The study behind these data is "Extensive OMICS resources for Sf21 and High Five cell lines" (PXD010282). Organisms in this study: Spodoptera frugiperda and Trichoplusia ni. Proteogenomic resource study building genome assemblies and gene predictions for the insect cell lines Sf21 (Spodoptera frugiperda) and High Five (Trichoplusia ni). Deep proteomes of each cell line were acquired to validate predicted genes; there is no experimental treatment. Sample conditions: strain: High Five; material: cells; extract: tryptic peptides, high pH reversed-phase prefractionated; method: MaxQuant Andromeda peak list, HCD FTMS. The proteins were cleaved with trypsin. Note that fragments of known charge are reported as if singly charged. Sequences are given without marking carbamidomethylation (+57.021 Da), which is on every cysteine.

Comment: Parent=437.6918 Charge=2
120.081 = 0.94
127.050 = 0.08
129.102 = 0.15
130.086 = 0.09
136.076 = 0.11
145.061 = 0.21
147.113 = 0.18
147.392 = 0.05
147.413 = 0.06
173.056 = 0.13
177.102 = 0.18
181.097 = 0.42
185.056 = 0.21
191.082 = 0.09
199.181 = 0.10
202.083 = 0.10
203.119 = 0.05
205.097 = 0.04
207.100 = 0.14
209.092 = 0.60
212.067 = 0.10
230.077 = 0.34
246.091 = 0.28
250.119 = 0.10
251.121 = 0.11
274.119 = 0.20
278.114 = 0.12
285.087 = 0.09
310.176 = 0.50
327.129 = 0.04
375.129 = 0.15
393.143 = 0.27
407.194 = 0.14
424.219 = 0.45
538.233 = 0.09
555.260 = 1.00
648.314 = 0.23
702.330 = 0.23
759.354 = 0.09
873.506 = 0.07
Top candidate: DGFMNYK 99%
Modified residues: none
Theoretical neutral mass: 873.3691 Da
Mass error: -0.0 ppm
Matched intensity: 59%
Protein: Trafficking protein particle complex subunit (LOC113506277, A0A7E5WVQ2)
Residues: 59-65
Taxon: Trichoplusia ni
Measured neutral mass: 873.369 Da
Residues whose order the peaks leave open: none
Peaks accounted for: 120.081 imm. F; 129.102 y1-H2O; 130.086 y1-NH3; 136.076 imm. Y; 145.061 a2; 147.113 y1; 173.056 b2; 177.102 internal GF-CO; 205.097 internal GF; 246.091 internal MN; 250.119 internal NY-CO; 278.114 internal NY; 310.176 y2; 407.194 y3-NH3; 424.219 y3; 538.233 y4-NH3; 555.260 y4; 702.330 y5; 759.354 y6